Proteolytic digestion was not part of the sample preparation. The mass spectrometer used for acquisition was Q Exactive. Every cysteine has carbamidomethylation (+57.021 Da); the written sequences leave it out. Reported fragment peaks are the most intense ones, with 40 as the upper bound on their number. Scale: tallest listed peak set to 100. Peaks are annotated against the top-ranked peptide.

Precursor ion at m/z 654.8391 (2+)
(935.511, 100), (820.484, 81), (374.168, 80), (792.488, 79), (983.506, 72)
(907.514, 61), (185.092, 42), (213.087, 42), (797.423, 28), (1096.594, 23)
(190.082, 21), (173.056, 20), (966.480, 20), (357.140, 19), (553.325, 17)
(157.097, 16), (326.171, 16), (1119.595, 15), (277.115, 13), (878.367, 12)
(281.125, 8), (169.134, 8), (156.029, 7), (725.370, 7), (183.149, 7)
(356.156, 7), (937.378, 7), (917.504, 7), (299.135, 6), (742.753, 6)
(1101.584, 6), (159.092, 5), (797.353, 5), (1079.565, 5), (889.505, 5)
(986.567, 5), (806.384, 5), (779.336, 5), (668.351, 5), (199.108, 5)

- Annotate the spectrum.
  190.08 → y2 +NG
277.12 → y3 +S
374.17 → y4 +P
797.42 → y8
983.51 → y9 +W
1096.59 → y10 +I
213.09 → b2 +DP
326.17 → b3 +I
668.35 → b5 +WR
725.37 → b6 +G
935.51 → b8 +PL
1119.60 → b10 +PS
173.06 → y2-NH3
356.16 → y4-H2O
357.14 → y4-NH3
966.48 → y9-NH3
1079.57 → y10-NH3
917.50 → b8-H2O
1101.58 → b10-H2O
185.09 → a2
907.51 → a8
281.13 → int(PSN-H2O)
299.14 → int(PSN)
553.33 → int(PIWR)
159.09 → imm(W)

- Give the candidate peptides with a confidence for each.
  DPIWRGPLPSNG
Assignment confidence: 99%